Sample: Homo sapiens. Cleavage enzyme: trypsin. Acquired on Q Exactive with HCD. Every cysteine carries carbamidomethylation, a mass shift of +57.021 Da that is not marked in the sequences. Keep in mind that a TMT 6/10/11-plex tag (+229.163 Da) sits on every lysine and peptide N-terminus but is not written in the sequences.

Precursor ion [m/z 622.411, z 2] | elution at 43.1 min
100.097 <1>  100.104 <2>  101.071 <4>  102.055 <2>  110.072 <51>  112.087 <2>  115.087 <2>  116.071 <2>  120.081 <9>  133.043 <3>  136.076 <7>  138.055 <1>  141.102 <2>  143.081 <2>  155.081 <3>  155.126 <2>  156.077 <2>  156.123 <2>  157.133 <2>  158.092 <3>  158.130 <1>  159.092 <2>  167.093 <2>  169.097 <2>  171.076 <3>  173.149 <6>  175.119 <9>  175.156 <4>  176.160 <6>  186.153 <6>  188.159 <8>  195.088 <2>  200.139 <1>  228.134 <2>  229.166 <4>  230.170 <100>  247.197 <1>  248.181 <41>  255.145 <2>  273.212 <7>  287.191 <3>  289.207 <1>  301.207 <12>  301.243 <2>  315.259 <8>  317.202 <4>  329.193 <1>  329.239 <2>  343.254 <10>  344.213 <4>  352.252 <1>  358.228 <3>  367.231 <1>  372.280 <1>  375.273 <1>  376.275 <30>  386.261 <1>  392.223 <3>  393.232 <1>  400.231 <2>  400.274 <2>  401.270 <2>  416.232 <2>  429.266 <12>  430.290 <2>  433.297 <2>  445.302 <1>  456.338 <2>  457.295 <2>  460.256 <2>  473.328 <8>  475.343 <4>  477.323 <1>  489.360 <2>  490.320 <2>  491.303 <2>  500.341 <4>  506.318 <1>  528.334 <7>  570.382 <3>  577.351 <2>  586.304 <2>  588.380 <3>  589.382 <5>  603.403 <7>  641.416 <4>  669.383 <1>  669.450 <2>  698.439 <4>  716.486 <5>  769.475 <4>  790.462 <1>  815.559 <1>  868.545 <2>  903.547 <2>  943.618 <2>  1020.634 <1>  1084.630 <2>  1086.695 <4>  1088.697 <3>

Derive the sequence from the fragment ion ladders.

The precursor is at m/z 622.411, its charge is 2+, and its neutral mass is 1242.807 Da.

Here is the y series, read from the C-terminus and starting from water plus a proton (19.018):
y1 376.275: +357.257 = K(+229.16)
y2 475.343: +99.068 = V
y? 603.403: +128.060 = maybe Q, or A + G; order not shown
y? 716.486: +113.083 = L/I
y? 815.559: +99.073 = V
y? 943.618: +128.059 = Q
Gap from the last y ion to MH+: 300.20 = A with the terminal +229.16

Starting from a proton (1.007), the b series reads from the N-terminus:
b1 301.207: +300.200 = A with the terminal +229.16
b2 429.266: +128.059 = Q
b3 528.334: +99.068 = V
b4 641.416: +113.082 = L/I
b5 698.439: +57.023 = G
b6 769.475: +71.036 = A
b7 868.545: +99.070 = V
MH+ - H2O - last b ion: 357.26 = K(+229.16)

The matched peptide reads AQVLGAVK and has a calculated mass of 1242.807 Da. Telling L from I takes more than these masses.

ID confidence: near certain, 99%
Annotated peaks: y1 376.28; y2 475.34; y4 603.40; y5 716.49; y6 815.56; y7 943.62; b1 301.21; b2 429.27; b3 528.33; b4 641.42; b5 698.44; b6 769.48; b7 868.55; a1 273.21; a2 401.27; a3 500.34; imm(Q) 101.07; whole tag 230.17